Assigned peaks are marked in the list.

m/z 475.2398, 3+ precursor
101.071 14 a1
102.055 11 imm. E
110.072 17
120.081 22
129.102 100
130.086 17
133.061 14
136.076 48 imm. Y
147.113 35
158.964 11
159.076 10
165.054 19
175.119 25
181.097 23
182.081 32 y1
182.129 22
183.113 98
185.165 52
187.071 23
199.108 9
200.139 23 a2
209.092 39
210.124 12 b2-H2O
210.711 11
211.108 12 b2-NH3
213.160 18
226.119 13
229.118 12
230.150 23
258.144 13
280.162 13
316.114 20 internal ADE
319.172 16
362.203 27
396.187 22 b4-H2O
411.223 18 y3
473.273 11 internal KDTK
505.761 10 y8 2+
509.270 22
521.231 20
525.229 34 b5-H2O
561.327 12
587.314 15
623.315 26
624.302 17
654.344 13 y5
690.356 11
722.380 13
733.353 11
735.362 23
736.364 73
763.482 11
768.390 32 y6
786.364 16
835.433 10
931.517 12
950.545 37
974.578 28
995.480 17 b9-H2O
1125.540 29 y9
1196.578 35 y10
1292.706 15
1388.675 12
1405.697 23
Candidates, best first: {"QVADEINKDTKY": "secure, 99%"}
PTMs: none
Intensity explained: 27%
Cleavages seen: 7 of 11
From protein: Putative UDP-glucose 4-epimerase (NCAV_1209, A0A2K5ARV2)
Taxon: Candidatus Nitrosocaldus
Neutral mass: 1422.698 Da

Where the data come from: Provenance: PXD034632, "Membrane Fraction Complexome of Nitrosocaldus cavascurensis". This sample is of Candidatus Nitrosocaldus cavascurensis origin. The sample: material: cell membrane fraction; medium: freshwater medium with 1 mM ammonium chloride and 1 mM pyruvate; setting: bioreactor batch culture at 68 °C, pH 7.0; extract: n-dodecyl-beta-D-maltoside solubilized membrane proteins, blue-native PAGE gel bands. Protease: trypsin. The instrument in this experiment was Q Exactive HF. Note that fragments of known charge are reported as if singly charged.